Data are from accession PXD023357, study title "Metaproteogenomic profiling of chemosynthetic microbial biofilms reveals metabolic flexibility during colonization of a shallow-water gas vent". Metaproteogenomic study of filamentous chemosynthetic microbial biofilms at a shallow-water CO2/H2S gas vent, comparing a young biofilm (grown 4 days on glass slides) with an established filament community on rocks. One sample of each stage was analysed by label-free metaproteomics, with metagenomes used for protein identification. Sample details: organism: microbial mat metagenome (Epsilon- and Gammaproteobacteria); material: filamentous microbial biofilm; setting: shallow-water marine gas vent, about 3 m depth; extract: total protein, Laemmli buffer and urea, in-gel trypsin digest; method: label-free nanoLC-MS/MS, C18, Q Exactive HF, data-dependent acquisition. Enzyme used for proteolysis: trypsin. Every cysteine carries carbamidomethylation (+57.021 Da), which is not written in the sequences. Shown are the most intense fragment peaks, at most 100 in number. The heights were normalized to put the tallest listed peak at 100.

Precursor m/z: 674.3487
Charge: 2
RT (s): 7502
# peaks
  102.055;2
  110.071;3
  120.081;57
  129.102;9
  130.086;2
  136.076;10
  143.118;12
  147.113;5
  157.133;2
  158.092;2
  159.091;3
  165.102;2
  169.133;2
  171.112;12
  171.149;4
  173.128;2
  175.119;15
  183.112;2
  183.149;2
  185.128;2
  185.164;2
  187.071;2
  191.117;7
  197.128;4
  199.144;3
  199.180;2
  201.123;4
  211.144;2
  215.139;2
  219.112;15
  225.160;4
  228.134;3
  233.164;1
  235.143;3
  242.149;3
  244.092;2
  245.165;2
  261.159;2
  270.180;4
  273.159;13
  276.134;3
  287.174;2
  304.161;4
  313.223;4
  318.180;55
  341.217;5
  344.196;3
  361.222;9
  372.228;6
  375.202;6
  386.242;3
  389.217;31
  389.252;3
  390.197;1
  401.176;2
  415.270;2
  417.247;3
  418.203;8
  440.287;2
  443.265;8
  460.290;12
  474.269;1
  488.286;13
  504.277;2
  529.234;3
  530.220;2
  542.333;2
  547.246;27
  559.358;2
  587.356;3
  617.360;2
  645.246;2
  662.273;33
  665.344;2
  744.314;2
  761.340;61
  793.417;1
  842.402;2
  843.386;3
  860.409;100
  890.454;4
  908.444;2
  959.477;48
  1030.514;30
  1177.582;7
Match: GLFAVVVDENER (firm, 99%)
Modified residues: none; Chemical formula: C59H94N16O20; Calculated monoisotopic mass: 1346.6830 Da; Precursor mass error: -0.1 ppm; Explained intensity: 80%; Neutral mass: 1346.683 Da; Order not shown by the fragments: G1-L2
Fragment matches:
102.055	imm. E
120.081	imm. F
143.118	a(2)
158.092	y(1)-NH3
171.112	b(2)
171.149	int VV-CO
175.119	y(1)
191.117	int FA-CO
199.144	int VV
219.112	int FA
233.164	int LF-CO
244.092	int EN
261.159	int LF
270.180	int AVV
304.161	y(2)
318.180	b(3)
361.222	a(4)
389.217	b(4)
401.176	y(3)-NH3
417.247	int FAVV
418.203	y(3)
460.290	a(5)
488.286	b(5)
529.234	y(4)-H2O
530.220	y(4)-NH3
547.246	y(4)
559.358	a(6)
587.356	b(6)
645.246	y(5)-NH3
662.273	y(5)
665.344	prec-H2O²⁺
744.314	y(6)-NH3
761.340	y(6)
842.402	y(7)-H2O
843.386	y(7)-NH3
860.409	y(7)
959.477	y(8)
1030.514	y(9)
1177.582	y(10)